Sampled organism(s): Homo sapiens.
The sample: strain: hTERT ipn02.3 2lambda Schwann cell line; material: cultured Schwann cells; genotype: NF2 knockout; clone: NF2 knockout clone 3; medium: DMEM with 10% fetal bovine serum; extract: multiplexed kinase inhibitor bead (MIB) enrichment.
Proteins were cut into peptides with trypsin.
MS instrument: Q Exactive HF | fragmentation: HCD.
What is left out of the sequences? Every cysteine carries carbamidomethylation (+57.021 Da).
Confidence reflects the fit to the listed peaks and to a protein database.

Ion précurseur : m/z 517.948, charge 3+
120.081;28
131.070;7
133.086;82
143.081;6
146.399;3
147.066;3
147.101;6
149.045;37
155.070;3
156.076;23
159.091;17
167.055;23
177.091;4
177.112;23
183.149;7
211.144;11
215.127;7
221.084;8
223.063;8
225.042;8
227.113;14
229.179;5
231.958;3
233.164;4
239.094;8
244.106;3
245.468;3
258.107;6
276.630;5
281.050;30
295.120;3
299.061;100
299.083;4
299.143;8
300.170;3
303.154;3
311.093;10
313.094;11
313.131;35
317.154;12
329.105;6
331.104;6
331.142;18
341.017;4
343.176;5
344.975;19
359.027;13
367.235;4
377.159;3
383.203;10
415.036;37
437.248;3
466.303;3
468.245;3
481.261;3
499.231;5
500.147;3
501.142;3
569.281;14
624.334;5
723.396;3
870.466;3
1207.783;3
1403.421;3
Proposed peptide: AADPLVGVFLWGVAH
ID confidence: very strong, 98%
Modified residues: none
Calculated mass: 1550.8245 Da
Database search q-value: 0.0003
Protein match: Phosphatidylinositol 5-phosphate 4-kinase type-2 gamma (PIP4K2C, Q8TBX8)
Species: Homo sapiens
Termini: one end was not made by the enzyme
Residues whose order the peaks leave open: P4-L5, V6-G7, G12-V13
Peak annotations:
120.081;28 = F immonium
131.070;7 = unknown
133.086;82 = unknown
143.081;6 = b2
146.399;3 = unknown
147.066;3 = unknown
147.101;6 = unknown
149.045;37 = unknown
155.070;3 = unknown
156.076;23 = y1
159.091;17 = W immonium
167.055;23 = unknown
177.091;4 = unknown
177.112;23 = unknown
183.149;7 = unknown
211.144;11 = unknown
215.127;7 = unknown
221.084;8 = unknown
223.063;8 = unknown
225.042;8 = unknown
227.113;14 = y2
229.179;5 = unknown
231.958;3 = unknown
233.164;4 = unknown
239.094;8 = unknown
244.106;3 = unknown
245.468;3 = unknown
258.107;6 = b3
276.630;5 = unknown
281.050;30 = unknown
295.120;3 = unknown
299.061;100 = unknown
299.083;4 = unknown
299.143;8 = unknown
300.170;3 = unknown
303.154;3 = unknown
311.093;10 = unknown
313.094;11 = unknown
313.131;35 = unknown
317.154;12 = unknown
329.105;6 = unknown
331.104;6 = unknown
331.142;18 = unknown
341.017;4 = unknown
343.176;5 = unknown
344.975;19 = unknown
359.027;13 = unknown
367.235;4 = unknown
377.159;3 = unknown
383.203;10 = y4
415.036;37 = unknown
437.248;3 = unknown
466.303;3 = unknown
468.245;3 = b5
481.261;3 = unknown
499.231;5 = unknown
500.147;3 = unknown
501.142;3 = unknown
569.281;14 = y5
624.334;5 = b7
723.396;3 = b8
870.466;3 = b9
1207.783;3 = unknown
1403.421;3 = unknown